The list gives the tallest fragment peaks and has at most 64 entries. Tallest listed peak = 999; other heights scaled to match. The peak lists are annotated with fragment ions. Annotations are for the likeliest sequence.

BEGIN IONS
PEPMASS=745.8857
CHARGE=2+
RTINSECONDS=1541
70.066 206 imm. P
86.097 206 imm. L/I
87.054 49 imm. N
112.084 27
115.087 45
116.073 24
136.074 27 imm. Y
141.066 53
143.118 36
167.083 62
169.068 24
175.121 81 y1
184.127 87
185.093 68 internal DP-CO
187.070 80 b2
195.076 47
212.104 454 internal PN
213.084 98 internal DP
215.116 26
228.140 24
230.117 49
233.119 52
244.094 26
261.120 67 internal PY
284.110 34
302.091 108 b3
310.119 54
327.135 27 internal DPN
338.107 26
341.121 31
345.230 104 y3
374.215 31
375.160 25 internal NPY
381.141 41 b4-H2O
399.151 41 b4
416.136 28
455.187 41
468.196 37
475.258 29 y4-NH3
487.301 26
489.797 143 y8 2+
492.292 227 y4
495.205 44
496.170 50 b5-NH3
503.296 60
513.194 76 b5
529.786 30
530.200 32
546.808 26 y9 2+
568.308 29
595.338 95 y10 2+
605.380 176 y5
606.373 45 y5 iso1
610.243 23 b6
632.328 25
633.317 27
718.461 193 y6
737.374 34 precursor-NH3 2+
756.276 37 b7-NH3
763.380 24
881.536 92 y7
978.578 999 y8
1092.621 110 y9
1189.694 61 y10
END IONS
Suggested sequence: ADDPNPYLLFGIR (99%)
Calculated monoisotopic mass: 1489.7565 Da
Precursor error: +0.2 ppm
Cleavages seen: 10 of 12
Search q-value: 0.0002
Protein match: Multiple inositol polyphosphate phosphatase 1 (100578307, A0A7M7G9X0)
Species: Apis mellifera
Specificity: one end was not made by the enzyme

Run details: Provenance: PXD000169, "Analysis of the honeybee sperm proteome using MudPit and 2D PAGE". Organism of origin: Apis mellifera. Proteins were subjected to digestion with trypsin.